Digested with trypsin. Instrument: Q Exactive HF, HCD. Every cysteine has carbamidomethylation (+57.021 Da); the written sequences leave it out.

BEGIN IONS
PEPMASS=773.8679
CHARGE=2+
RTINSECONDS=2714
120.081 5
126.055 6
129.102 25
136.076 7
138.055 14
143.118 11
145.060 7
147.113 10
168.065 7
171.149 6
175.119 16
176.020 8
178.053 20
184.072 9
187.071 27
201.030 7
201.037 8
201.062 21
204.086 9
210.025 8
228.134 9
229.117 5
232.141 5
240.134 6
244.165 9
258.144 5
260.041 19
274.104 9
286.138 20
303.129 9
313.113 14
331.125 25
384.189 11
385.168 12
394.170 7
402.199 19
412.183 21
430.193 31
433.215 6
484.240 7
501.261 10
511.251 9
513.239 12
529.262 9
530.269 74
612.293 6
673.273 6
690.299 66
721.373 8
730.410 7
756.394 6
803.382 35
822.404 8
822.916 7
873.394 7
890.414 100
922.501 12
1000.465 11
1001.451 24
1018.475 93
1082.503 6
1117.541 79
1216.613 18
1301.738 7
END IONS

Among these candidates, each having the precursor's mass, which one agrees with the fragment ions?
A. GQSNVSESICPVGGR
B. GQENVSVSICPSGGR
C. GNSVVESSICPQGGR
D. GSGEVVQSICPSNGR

GSGEVVQSICPSNGR, option D.

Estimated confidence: 0.99
Fragment ions: 145.060 (b2), 175.119 (y1), 184.072 (b3-H2O), 187.071 (int GE), 228.134 (int VQ), 229.117 (int EV), 232.141 (y2), 274.104 (int SGE), 286.138 (int GEV), 303.129 (a4), 313.113 (b4-H2O), 331.125 (b4), 402.199 (y7++), 412.183 (b5-H2O), 430.193 (b5), 433.215 (y4), 511.251 (b6-H2O), 513.239 (y5-NH3), 529.262 (b6), 530.269 (y5), 673.273 (y6-NH3), 690.299 (y6), 803.382 (y7), 873.394 (y8-NH3), 890.414 (y8), 1000.465 (y9-H2O), 1001.451 (y9-NH3), 1018.475 (y9), 1117.541 (y10), 1216.613 (y11)